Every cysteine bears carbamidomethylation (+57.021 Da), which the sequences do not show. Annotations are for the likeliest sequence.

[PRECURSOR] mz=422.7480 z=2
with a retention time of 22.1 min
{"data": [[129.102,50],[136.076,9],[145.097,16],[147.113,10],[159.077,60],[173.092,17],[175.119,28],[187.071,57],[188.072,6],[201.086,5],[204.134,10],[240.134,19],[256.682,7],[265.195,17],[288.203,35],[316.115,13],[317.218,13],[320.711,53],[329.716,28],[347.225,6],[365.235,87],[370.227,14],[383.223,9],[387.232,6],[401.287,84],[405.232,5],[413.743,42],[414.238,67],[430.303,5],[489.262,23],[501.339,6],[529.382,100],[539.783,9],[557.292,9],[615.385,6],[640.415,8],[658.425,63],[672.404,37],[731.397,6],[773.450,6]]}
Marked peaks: y1 +R 175.12; y2 +L 288.20; y3 +I 401.29; y4 +K 529.38; y4²⁺ 265.20; y5 +E 658.43; y5²⁺ 329.72; y6²⁺ +A 365.24; b2 +DA 187.07; b3 +E 316.12; b5 +KI 557.29; y4-NH3²⁺ 256.68; y5-H2O 640.42; y5-H2O²⁺ 320.71; a2 159.08; parent-H2O²⁺ 413.74; parent-NH3²⁺ 414.24; AE-CO internal 173.09; AE internal 201.09
Candidate peptides:
1) DAEKILR (99%)
Modified residues: none
Chemical formula: C36H65N11O12
Error: +0.0 ppm
Cleavages seen: 6 of 6
Residues the ladder does not order: none

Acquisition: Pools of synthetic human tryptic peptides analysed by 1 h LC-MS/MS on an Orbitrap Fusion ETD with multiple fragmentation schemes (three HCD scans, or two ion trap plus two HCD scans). Sample details: run type: standard. How were the ions fragmented? By HCD. The peptides are synthetic standards.